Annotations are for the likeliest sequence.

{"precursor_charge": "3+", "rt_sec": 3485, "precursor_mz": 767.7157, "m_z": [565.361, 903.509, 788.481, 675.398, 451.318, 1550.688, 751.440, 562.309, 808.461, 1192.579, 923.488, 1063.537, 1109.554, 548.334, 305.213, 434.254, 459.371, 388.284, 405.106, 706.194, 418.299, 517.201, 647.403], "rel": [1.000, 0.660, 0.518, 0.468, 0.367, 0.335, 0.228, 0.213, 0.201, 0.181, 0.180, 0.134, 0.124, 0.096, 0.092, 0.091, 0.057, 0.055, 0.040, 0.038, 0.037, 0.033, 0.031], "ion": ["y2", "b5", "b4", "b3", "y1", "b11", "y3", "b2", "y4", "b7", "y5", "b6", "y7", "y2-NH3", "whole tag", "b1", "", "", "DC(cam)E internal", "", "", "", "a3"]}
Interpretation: (tmtpro)-EQLLDC(cam)EGEDGWNK(tmtpro)
How sure: 99%
Runners-up: n/a
Monoisotopic mass: 2300.1240 Da
Explained intensity: 96%
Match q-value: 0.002
Order not shown by the fragments: G8-E9

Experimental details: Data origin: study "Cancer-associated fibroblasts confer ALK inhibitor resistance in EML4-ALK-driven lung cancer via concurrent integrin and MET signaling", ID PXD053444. Organism: Homo sapiens. Recorded for this sample: run type: fraction series; extract: whole proteome (no phospho-enrichment); tmt channels: vehicle (DMSO) or ALK inhibitor (AL1), monoculture or coculture with fibroblasts, 4 replicates each; fraction: 07. The protease used was trypsin. Which instrument? Q Exactive.